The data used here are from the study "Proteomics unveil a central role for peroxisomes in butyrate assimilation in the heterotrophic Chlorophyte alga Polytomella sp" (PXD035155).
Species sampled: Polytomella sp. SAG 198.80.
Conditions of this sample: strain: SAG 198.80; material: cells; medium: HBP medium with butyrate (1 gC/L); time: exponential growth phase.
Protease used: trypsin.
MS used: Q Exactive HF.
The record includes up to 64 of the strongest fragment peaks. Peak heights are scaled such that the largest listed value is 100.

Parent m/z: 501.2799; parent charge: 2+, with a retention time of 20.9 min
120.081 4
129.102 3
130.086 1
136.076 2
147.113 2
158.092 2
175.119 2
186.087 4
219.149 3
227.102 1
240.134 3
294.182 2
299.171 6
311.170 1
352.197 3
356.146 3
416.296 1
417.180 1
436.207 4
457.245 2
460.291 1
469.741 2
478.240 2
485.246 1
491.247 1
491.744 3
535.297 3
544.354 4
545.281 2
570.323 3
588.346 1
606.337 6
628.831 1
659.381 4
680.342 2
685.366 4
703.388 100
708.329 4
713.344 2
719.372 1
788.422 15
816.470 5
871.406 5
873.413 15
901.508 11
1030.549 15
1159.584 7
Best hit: NAIPAAAFAR
Estimated probability: 99%
Runners-up: -
Modified residues: none; Formula: C45H72N14O12; Theoretical neutral mass: 1000.5454 Da; Error: -0.2 ppm; Explained intensity: 51%; Bonds covered: 5 of 9; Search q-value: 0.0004; From protein: RNA polymerase II-associated protein 3 (PPAR00522_LOCUS19014, A0A7S0VJ50); Measured neutral mass: 1000.545 Da; Order taken from the database: N1-A2, A6-A9
Explained peaks: Imm-F = 120.08, a2 = 158.09, y1 = 175.12, b2 = 186.09, internal-PAA = 240.13, b3 = 299.17, internal-PAAA = 311.17, y7++ = 352.20, y5 = 535.30, y6 = 606.34, y7 = 703.39, y8 = 816.47
Likely also present: FVPEEIEDQKLR, 3+, precursor 501.60. Ions: y3 = 416.30, y4 = 544.35, y5 = 659.38, y6 = 788.42, y7 = 901.51, y8 = 1030.55